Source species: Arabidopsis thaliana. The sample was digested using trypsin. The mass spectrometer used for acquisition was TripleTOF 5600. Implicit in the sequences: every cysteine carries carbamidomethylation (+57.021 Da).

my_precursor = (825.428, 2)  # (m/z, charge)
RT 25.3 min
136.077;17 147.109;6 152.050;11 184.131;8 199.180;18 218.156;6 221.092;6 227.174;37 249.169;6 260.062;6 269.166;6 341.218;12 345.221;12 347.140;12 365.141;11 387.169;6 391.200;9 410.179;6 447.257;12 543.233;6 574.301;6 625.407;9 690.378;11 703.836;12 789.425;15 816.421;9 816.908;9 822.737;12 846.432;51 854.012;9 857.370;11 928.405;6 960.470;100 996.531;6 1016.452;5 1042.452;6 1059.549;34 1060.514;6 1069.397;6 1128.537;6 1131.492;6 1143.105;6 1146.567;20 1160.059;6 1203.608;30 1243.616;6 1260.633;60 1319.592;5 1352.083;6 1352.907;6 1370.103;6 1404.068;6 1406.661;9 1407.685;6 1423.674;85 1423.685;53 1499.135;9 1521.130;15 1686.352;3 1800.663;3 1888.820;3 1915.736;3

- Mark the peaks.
  960.470 is y10; 1260.633 is y14; 1423.685 is y15; 846.432 is y9; 227.174 is b2; 1059.549 is y11; 1203.608 is y13; 1146.567 is y12; 199.180 is a2; 136.077 is immonium Y; 789.425 is y8; 703.836 is y15-NH3++; 447.257 is b4; 690.378 is b7; 391.200 is int(IYGG); 816.421 is prec-H2O++; 816.908 is prec-NH3++; 1406.661 is y15-NH3; 221.092 is int(YG)

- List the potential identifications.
  IIYGGSVNGGNSAELAK
Reliability: near certain, 99%

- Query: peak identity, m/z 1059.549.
  m/z 1059.549 is assigned as y11, that is, the last 11 residues (VNGGNSAELAK), charge 1+.

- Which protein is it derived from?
  Triosephosphate isomerase, chloroplastic (TIM, Q9SKP6), residues 266 to 282.

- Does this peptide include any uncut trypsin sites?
  Count: 0.